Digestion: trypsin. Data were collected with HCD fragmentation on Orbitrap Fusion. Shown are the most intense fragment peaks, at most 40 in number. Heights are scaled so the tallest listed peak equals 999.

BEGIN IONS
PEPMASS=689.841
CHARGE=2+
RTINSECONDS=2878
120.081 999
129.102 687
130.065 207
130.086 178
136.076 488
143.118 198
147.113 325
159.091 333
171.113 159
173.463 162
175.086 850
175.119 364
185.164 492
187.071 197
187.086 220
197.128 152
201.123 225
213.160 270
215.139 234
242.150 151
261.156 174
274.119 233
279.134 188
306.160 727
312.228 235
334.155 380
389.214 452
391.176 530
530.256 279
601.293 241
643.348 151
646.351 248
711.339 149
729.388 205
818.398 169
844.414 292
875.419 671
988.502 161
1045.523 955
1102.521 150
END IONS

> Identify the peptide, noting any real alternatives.
* FWGLGGDGTVGANK 0.99

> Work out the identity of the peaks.
120.081 immonium F
129.102 y1-H2O
130.086 y1-NH3
143.118 int GL-CO
147.113 y1
159.091 immonium W
171.113 int GL
201.123 int TV
261.156 y2
306.160 a2
334.155 b2
389.214 y4
391.176 b3
646.351 y7
818.398 y9
875.419 y10
988.502 y11
1045.523 y12

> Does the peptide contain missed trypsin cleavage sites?
Missed sites: 0.

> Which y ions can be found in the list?
y1, y2, y4, y7, y9, y10, y11 and y12.

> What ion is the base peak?
The signal at m/z 120.081 is annotated immonium F: the immonium ion of phenylalanine.

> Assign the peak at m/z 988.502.
m/z 988.502 represents y11, namely the last 11 residues (LGGDGTVGANK), charge 1+.